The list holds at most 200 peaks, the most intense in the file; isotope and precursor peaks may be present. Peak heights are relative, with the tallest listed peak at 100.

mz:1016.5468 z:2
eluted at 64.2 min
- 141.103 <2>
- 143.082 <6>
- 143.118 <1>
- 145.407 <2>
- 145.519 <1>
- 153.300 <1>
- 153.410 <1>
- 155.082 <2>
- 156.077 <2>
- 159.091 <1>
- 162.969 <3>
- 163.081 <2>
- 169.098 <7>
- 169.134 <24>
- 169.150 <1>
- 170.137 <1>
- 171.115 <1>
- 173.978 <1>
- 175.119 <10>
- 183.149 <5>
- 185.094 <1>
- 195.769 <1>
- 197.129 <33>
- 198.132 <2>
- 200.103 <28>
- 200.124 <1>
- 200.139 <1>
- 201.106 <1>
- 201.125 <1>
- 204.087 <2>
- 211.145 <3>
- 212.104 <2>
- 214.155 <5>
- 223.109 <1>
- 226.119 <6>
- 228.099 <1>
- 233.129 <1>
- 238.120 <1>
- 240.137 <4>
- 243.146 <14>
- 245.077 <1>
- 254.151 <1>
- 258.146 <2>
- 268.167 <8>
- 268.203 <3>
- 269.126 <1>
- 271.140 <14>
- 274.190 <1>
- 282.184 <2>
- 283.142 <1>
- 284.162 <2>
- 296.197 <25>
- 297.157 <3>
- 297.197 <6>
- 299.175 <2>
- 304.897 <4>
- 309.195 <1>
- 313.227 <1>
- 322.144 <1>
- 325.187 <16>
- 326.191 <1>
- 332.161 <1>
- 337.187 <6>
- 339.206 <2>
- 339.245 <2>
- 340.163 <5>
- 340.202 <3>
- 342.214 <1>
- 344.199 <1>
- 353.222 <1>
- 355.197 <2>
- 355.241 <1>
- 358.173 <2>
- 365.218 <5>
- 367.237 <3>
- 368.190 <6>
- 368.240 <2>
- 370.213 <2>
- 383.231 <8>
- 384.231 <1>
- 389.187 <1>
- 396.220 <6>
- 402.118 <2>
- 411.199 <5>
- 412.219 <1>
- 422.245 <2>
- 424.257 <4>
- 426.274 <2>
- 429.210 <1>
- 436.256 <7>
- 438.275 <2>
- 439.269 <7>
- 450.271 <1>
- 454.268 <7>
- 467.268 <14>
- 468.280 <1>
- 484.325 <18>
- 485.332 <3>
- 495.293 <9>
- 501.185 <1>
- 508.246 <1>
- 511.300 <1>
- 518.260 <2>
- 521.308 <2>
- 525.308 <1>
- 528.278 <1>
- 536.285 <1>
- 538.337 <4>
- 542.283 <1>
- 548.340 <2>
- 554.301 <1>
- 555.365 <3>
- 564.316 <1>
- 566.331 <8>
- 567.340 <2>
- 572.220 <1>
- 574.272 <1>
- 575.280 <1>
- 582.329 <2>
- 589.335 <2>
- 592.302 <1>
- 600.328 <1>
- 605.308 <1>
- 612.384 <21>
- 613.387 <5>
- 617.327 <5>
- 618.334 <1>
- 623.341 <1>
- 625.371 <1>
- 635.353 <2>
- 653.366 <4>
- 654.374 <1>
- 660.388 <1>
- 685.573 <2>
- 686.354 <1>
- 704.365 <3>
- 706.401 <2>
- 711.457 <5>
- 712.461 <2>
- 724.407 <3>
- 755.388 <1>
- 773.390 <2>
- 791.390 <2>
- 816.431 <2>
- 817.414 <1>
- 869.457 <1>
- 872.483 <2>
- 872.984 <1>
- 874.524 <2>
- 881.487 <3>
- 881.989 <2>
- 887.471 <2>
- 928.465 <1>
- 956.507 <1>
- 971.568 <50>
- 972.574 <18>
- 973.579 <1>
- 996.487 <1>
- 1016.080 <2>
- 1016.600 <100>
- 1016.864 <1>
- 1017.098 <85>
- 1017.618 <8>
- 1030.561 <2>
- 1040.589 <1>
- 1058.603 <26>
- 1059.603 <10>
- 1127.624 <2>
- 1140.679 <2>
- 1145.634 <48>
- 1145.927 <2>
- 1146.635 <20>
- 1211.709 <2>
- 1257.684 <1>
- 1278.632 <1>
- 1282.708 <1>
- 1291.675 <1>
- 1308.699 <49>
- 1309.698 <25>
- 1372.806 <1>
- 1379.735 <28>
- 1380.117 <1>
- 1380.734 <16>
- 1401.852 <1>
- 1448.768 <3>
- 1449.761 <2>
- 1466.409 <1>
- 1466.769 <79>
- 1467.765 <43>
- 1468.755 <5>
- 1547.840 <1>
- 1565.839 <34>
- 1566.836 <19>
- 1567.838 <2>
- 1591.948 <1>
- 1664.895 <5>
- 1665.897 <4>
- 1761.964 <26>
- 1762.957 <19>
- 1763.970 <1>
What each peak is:
175.119	y1
274.190	y2
484.325	y4
555.365	y5
612.384	y6
711.457	y7
874.524	y8
971.568	y9
1058.603	y10
1145.634	y11
1308.699	y12
1379.735	y13
1466.769	y14
1565.839	y15
1664.895	y16
1761.964	y17
881.487	y17++
143.082	b2
200.103	b3
271.140	b4
368.190	b5
467.268	b6
566.331	b7
653.366	b8
724.407	b9
887.471	b10
538.337	y5-NH3
1040.589	y10-H2O
1127.624	y11-H2O
564.316	y11-H2O++
1291.675	y12-NH3
1448.768	y14-H2O
1547.840	y15-H2O
872.483	y17-H2O++
635.353	b8-H2O
706.401	b9-H2O
869.457	b10-H2O
243.146	a4
340.202	a5
439.269	a6
625.371	a8
141.103	int(AP-CO)
169.098	int(AP)
169.134	int(PV-CO)
183.149	int(PL-CO)
185.094	int(SP)
197.129	int(PV)
211.145	int(PL)
226.119	int(GAP)
240.137	int(VSA-H2O)
258.146	int(VSA)
268.167	int(APV)
282.184	int(APL)
296.197	int(PVV)
297.157	int(AGAP)
322.144	int(SAY)
325.187	int(GAPV)
339.206	int(GAPL)
367.237	int(APVV)
383.231	int(PVVS)
454.268	int(PVVSA)
617.327	int(PVVSAY)
170.137	int(PV-CO) isotope
198.132	int(PV) isotope
201.106	b3 isotope
297.197	int(PVV) isotope
326.191	int(GAPV) isotope
384.231	int(PVVS) isotope
485.332	y4 isotope
613.387	y6 isotope
618.334	int(PVVSAY) isotope
654.374	b8 isotope
712.461	y7 isotope
872.984	y17-H2O++ isotope
881.989	y17++ isotope
972.574	y9 isotope
973.579	y9 2nd isotope
1059.603	y10 isotope
1146.635	y11 isotope
1309.698	y12 isotope
1380.734	y13 isotope
1449.761	y14-H2O isotope
1467.765	y14 isotope
1566.836	y15 isotope
1567.838	y15 2nd isotope
1665.897	y16 isotope
1762.957	y17 isotope
1763.970	y17 2nd isotope
Candidates, best first:
- AAGAPVVSAYSSPYVGAPLVR - 99%
Modifications: none | Molecular formula: C93H146N24O27 | Theoretical neutral mass: 2031.0789 Da | Error: +0.1 ppm | Bond coverage: 18 of 20 | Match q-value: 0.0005 | Neutral mass: 2031.079 Da

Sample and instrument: Species: Hermetia illucens. Proteolytic digestion was not part of the sample preparation. Which instrument and fragmentation? Q Exactive HF-X and HCD.